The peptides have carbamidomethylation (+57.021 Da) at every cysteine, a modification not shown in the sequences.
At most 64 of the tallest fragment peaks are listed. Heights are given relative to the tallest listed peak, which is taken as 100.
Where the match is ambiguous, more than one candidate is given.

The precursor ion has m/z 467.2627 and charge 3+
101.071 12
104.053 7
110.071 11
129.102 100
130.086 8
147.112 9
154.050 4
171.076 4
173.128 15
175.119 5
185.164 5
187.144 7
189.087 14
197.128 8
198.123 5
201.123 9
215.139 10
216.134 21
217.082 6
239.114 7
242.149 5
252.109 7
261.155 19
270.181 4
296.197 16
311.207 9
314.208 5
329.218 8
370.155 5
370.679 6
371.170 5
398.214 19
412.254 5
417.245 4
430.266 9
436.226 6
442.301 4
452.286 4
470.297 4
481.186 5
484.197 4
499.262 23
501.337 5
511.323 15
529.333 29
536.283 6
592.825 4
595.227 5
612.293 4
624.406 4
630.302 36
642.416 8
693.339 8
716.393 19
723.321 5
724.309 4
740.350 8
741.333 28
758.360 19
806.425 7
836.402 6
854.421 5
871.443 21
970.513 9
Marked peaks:
147.112	y1
261.155	y2
398.214	y3
499.262	y4
630.302	y5
758.360	y6
871.443	y7
436.226	y7^2
970.513	y8
536.283	y9^2
592.825	y10^2
216.134	b2
329.218	b3
430.266	b4
529.333	b5
642.416	b6
129.102	y1-H2O
130.086	y1-NH3
612.293	y5-H2O
740.350	y6-H2O
741.333	y6-NH3
370.679	y6-H2O^2
371.170	y6-NH3^2
854.421	y7-NH3
198.123	b2-H2O
311.207	b3-H2O
412.254	b4-H2O
511.323	b5-H2O
624.406	b6-H2O
501.337	a5
173.128	internal TV-CO
187.144	internal LT-CO
197.128	internal LT-H2O
201.123	internal TV
215.139	internal LT
239.114	internal TH
242.149	internal LQ
252.109	internal HN
296.197	internal LTV-H2O
314.208	internal LTV
370.155	internal MTH
442.301	internal KLTV
484.197	internal MTHN
101.071	immonium Q
104.053	immonium M
110.071	immonium H
Possible sequences:
1. SKLTVLQMTHNK, probability 99%
PTMs: none; Molecular formula: C60H106N18O18S; Calculated monoisotopic mass: 1398.7653 Da; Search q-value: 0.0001; Source protein: Optineurin (OPTN, Q96CV9); Protein positions: 384-395; Organism: Homo sapiens; Observed mass: 1398.766 Da; Residues whose order the peaks leave open: S1-K2

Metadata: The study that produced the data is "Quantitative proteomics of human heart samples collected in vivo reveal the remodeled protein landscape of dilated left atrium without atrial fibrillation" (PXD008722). The sample analysed here came from Homo sapiens. Sample conditions: material: right atrium biopsy; clinical group: mitral valve regurgitation; fraction: 5. Enzymatic digestion was performed using trypsin. The spectra come from Q Exactive, and fragmentation was by HCD.